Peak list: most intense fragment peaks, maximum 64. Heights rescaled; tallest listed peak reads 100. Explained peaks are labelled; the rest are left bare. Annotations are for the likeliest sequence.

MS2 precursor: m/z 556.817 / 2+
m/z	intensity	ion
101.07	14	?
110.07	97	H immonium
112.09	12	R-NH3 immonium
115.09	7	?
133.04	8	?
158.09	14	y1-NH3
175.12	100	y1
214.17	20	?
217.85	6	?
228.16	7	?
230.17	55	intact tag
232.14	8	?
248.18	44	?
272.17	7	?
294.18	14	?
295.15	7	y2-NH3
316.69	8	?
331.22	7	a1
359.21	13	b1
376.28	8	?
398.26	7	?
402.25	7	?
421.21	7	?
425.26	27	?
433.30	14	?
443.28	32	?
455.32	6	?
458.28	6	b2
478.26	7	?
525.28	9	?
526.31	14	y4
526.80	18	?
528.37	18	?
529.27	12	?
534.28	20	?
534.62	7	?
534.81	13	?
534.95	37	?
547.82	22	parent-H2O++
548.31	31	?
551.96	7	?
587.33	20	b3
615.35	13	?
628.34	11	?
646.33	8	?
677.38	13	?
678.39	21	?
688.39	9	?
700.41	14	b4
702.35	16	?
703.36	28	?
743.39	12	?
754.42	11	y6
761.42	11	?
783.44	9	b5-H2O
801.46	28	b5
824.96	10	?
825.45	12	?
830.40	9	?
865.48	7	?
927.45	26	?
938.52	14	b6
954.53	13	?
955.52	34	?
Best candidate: [TMT6plex]-EVELTHR
Certainty: almost certain, 99%
Modified residues: a TMT 6/10/11-plex tag on the N-terminus; Theoretical neutral mass: 1111.6189 Da; Matched intensity: 39%; Cleavages seen: 6 of 6; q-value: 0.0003; Protein: U4/U6 small nuclear ribonucleoprotein Prp3 (Prpf3, A0A8I6GK69); Observed mass: 1111.619 Da

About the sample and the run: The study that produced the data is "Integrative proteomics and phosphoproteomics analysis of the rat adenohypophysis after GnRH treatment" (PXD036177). The sample was obtained from Rattus norvegicus. Digested with trypsin. Run on Q Exactive HF, fragmented with HCD.